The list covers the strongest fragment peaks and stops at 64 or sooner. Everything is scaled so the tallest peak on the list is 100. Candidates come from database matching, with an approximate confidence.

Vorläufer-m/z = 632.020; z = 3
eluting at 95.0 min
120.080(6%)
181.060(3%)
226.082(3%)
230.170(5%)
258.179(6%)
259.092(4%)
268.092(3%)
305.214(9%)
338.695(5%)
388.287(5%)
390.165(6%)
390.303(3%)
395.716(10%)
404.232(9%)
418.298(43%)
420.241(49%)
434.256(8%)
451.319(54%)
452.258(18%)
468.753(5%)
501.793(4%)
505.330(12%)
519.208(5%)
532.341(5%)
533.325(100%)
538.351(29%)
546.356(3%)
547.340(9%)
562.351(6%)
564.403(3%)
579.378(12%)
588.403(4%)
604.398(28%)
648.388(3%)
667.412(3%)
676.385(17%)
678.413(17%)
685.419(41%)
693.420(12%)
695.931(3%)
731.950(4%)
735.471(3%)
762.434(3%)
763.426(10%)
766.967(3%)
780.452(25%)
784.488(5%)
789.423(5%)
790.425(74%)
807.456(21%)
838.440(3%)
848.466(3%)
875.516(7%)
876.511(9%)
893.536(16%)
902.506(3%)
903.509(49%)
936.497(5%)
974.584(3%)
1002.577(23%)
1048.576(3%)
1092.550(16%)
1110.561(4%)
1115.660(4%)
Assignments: 451.319 y1, 538.351 y2, 685.419 y3, 784.488 y4, 418.298 b1, 678.413 b3, 807.456 b4, 936.497 b5, 1110.561 b7, 667.412 y3-H2O, 1092.550 b7-H2O, 390.303 a1, 390.165 internal PYE, 519.208 internal PYEE, 120.080 imm(F), 305.214 whole tag
Candidate sequences: {"[+304.2071]-IPYEESSVFSK[+304.2071]": "confident"}
Modified residues: a TMTpro tag on the N-terminus and a TMTpro tag on K11
Molecular formula: C75[13C]14H138N14[15N]4O26
Bond coverage: 8 of 10
Protein match: HSPB1-associated protein 1 (HSPBAP1, Q96EW2)
Order taken from the database: P2-Y3

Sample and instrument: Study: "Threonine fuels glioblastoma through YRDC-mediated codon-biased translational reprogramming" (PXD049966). The material is from Homo sapiens. Conditions of this sample: strain: GSC456; material: glioblastoma stem cells; health: glioblastoma; fraction: 04. The protease here was trypsin. Measured on Orbitrap Fusion Lumos (HCD).